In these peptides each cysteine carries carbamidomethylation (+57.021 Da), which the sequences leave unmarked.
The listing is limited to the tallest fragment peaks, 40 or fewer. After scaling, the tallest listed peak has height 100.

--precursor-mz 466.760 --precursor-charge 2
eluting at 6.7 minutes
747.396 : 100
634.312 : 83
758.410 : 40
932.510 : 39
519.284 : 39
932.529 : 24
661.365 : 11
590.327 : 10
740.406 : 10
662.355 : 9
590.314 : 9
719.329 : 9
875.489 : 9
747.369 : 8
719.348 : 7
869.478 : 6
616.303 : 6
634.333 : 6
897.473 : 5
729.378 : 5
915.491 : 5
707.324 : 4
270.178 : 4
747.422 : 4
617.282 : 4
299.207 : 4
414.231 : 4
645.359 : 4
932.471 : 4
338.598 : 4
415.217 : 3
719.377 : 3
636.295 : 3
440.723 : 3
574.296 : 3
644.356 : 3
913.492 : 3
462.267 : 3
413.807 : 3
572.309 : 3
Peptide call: GKLDGSSIR
Assignment confidence: very strong, 99%
Calculated mass: 931.5087 Da; Intensity explained: 66%; Backbone bonds with an ion: 6 of 8; Stretches of unproven order: S6-I8
Interpreted peaks:
y7	747.396
y6	634.312
b8	758.410
prec	932.510
y5	519.284
y8	875.489
y6-H2O	616.303
y7-H2O	729.378
y6-NH3	617.282
b3	299.207
b4	414.231
y4	462.267

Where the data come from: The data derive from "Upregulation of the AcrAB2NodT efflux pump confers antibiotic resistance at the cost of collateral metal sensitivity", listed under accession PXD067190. The sample comes from Caulobacter vibrioides. Conditions of this sample: material: whole cells (total protein fraction). The enzyme used for digestion was trypsin. MS instrument: timsTOF Pro.